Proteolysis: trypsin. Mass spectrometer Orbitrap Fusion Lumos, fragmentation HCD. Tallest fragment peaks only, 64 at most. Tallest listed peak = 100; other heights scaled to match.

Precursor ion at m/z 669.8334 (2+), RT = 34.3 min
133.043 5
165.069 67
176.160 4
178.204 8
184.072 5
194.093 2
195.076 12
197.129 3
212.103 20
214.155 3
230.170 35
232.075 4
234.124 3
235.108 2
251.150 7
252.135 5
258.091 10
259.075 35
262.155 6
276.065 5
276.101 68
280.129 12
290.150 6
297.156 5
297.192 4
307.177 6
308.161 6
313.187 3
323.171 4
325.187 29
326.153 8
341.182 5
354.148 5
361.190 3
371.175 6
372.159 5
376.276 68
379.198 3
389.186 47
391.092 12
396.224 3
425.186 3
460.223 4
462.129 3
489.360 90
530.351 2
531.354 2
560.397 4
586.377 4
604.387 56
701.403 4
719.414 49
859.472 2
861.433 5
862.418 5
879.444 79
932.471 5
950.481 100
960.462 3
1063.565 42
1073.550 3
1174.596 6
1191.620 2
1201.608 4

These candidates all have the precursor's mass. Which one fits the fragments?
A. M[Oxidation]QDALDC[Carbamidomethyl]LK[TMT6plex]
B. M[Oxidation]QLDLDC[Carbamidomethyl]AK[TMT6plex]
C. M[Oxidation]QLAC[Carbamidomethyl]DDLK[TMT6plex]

Selected: C, M[Oxidation]QLAC[Carbamidomethyl]DDLK[TMT6plex]. b and y ions that find a matching peak: 5 for A, 6 for B and 11 for C.

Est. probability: 0.99
Fragment annotation:
imm(C(cam)): 133.043
b_2-CH4SO: 212.103
cleaved tag: 230.170
AC[Carbamidomethyl] internal: 232.075
b_2-H2O: 258.091
b_2-NH3: 259.075
C[Carbamidomethyl]D internal: 276.065
b_2: 276.101
QLA internal: 313.187
b_3-CH4SO: 325.187
a_3: 361.190
b_3-H2O: 371.175
b_3-NH3: 372.159
y_1: 376.276
b_3: 389.186
C[Carbamidomethyl]DD internal: 391.092
b_4-CH4SO: 396.224
b_4: 460.223
AC[Carbamidomethyl]DD internal: 462.129
y_2: 489.360
y_3-H2O: 586.377
y_3: 604.387
y_4-H2O: 701.403
y_4: 719.414
y_5-H2O: 861.433
y_5-NH3: 862.418
y_5: 879.444
y_6-H2O: 932.471
y_6: 950.481
y_7: 1063.565
y_8-NH3: 1174.596
y_8: 1191.620